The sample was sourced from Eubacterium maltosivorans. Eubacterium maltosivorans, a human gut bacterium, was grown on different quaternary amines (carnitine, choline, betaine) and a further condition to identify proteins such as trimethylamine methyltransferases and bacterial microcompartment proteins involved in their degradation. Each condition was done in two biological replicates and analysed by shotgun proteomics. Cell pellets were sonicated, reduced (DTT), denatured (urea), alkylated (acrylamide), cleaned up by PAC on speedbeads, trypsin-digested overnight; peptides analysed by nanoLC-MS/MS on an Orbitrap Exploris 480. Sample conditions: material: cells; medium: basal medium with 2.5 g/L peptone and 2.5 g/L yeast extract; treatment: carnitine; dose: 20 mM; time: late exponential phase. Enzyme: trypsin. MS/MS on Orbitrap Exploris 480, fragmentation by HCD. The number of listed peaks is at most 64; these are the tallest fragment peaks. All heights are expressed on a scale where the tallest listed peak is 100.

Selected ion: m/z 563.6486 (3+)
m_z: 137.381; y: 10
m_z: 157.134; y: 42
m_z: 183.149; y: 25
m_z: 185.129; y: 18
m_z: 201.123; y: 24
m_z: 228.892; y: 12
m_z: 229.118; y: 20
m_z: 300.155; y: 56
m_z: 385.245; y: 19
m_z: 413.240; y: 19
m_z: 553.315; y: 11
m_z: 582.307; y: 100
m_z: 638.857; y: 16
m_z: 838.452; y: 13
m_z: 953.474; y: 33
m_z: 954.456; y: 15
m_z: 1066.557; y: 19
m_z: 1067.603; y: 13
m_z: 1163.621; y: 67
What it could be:
- LADIIPIDDAVKFMK	very high, 99%
Taxon: Eubacterium maltosivorans; Neutral mass: 1687.924 Da; Order not fixed by the main ion series: L1-A2, D9-V11, K12-K15
Assigned peaks: 157.13 -> a2+, 185.13 -> b2+, 201.12 -> internal-DI-CO, 229.12 -> internal-DI, 300.16 -> b3+, 385.25 -> a4+, 413.24 -> b4+, 553.32 -> y4+, 582.31 -> y10++, 638.86 -> y11++, 838.45 -> y7+, 953.47 -> y8+, 1066.56 -> y9+, 1163.62 -> y10+